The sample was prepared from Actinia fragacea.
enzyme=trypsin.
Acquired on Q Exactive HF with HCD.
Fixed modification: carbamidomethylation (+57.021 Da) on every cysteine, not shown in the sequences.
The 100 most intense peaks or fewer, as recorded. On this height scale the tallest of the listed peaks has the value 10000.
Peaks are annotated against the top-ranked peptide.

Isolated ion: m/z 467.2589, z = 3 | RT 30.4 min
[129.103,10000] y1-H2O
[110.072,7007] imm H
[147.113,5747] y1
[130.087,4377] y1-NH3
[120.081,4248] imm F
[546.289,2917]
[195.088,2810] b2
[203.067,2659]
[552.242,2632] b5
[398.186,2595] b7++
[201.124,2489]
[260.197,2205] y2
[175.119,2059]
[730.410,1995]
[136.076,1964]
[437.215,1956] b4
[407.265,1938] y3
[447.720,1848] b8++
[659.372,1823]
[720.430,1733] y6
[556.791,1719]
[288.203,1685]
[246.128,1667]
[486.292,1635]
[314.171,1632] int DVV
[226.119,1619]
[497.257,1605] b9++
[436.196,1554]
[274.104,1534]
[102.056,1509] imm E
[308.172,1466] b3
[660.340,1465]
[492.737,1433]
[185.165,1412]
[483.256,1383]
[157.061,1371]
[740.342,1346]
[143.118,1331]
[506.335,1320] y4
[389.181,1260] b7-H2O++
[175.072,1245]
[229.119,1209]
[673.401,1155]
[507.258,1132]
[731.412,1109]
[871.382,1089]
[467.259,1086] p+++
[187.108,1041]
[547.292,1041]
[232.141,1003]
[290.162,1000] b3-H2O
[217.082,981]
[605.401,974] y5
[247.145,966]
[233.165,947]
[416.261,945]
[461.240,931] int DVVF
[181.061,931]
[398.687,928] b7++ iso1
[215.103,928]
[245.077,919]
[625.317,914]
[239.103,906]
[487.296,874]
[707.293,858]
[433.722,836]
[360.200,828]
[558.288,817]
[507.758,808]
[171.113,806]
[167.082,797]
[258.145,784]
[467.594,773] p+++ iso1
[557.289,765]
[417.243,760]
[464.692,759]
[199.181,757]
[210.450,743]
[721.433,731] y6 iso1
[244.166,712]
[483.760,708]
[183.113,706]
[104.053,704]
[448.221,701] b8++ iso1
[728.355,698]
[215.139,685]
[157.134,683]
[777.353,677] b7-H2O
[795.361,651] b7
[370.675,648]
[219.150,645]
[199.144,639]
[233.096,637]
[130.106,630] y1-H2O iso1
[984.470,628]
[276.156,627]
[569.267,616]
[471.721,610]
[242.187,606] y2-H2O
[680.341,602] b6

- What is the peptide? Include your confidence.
  * HGLEDKDVVFIK [0.99]
Likely interfering peptide: AKDVSGVEVLMDQHQGR [z=4] - y1 (175.119); y2 (232.141); y3 (360.200); b6 (558.288); y5 (625.317); y6 (740.342); y7 (871.382); y8 (984.470)